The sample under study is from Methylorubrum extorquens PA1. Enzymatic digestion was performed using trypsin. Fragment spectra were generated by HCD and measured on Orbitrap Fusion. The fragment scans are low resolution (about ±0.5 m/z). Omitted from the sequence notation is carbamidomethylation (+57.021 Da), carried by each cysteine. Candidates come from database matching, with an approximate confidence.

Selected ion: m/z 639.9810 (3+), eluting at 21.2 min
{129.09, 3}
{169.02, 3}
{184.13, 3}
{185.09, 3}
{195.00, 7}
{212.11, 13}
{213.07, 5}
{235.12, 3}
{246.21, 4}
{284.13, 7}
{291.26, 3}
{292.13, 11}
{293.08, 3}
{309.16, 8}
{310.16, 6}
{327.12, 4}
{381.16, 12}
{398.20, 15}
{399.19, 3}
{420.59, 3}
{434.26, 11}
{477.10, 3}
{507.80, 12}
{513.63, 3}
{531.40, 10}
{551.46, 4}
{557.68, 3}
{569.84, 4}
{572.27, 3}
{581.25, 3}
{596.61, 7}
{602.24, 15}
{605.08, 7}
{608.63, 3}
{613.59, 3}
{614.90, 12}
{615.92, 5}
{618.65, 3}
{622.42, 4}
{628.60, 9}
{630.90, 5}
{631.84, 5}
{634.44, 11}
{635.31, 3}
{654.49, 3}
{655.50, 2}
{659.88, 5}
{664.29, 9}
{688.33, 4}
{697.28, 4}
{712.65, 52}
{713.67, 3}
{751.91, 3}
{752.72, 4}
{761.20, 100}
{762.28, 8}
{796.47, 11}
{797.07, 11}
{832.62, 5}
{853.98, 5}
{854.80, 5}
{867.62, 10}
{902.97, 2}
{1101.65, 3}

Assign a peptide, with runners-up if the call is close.
NPDAPPPKPHPMGYQSGK
ID confidence: 0.99

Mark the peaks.
y1-18 129.09; a2 184.13; b2 212.11; y3 291.26; y5^2+ 292.13; b3-18 309.16; b3 327.12; b4-17 381.16; b4 398.20; b4 isotope 399.19; y8^2+ 434.26; y14^3+ 507.80; y15^3+ 531.40; y10^2+ 551.46; y17^3+ 602.24; prec-18^3+ 634.44; y12^2+ 664.29; y13^2+ 712.65; y14^2+ 761.20; y15^2+ 796.47; y16^2+ 853.98; y8 867.62; y10 1101.65

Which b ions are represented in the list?
b2, b3 and b4.